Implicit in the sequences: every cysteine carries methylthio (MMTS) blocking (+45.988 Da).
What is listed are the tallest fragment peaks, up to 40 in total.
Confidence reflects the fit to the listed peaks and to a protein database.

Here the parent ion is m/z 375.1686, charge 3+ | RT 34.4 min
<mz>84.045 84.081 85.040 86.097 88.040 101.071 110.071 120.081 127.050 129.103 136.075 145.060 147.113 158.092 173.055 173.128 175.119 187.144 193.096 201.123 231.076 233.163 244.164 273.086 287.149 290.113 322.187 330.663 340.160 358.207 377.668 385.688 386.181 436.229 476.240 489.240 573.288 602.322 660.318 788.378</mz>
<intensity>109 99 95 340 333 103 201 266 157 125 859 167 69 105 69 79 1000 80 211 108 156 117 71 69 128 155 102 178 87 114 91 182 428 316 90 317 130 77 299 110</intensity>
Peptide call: DGYQSHNFR, 0.99
PTMs: none | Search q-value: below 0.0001 | From protein: High-affinity methionine permease (MUP1, P50276) | Precursor neutral mass: 1122.484 Da | Order not fixed by the main ion series: D1-G2
Peaks accounted for:
* 175.119 = y1
* 322.187 = y2
* 436.229 = y3
* 573.288 = y4
* 287.149 = y4++
* 660.318 = y5
* 330.663 = y5++
* 788.378 = y6
* 173.055 = b2
* 158.092 = y1-NH3
* 385.688 = y6-H2O++
* 386.181 = y6-NH3++
* 88.040 = a1
* 145.060 = a2
* 84.045 = imm Q-NH3
* 101.071 = imm Q
* 110.071 = imm H
* 120.081 = imm F
* 136.075 = imm Y

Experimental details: Origin (species): Saccharomyces cerevisiae. Sample conditions: material: whole cell lysate, affinity pulldown eluate; medium: YPD; time: mid-exponential phase. Digestion: trypsin. Mass spectrometer used: Q Exactive.